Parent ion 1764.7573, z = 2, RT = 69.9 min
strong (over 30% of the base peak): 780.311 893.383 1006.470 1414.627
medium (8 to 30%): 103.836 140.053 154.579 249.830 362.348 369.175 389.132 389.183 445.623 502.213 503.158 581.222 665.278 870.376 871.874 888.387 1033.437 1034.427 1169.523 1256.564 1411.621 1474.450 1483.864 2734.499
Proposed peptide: DLGTDDLGTYSC(+57.02)DVTDTDGIASSYLIDEEEMK (very likely)
Mods: carbamidomethylation on C12; Chemical formula: C146H226N34O63S2; Precursor error: +0.9 ppm; Share of listed intensity explained: 66%; Bond coverage: 9 of 31; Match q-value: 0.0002; Protein's organism: Mus musculus; Measured neutral mass: 3527.500 Da; Residues the ladder does not order: D1-D5, D6-T9, Y10-I20, A21-S22, E28-K32
Fragment ions:
665.278	y5
780.311	y6
893.383	y7
1006.470	y8
1169.523	y9
1256.564	y10
1414.627	y12
502.213	b5
888.387	b9
389.183	y3-H2O
369.175	b4-H2O
870.376	b9-H2O
1033.437	b10-H2O
503.158	int DEEE

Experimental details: The biological material was derived from Mus musculus. Heart proteins fractionated into myofilament and cytoplasmic fractions; digestion on S-Trap 96-well plates following the manufacturer's protocol; LC-MS/MS on a Q Exactive. The sample: material: heart. The protein sample was treated with trypsin for digestion. Recorded on Q Exactive.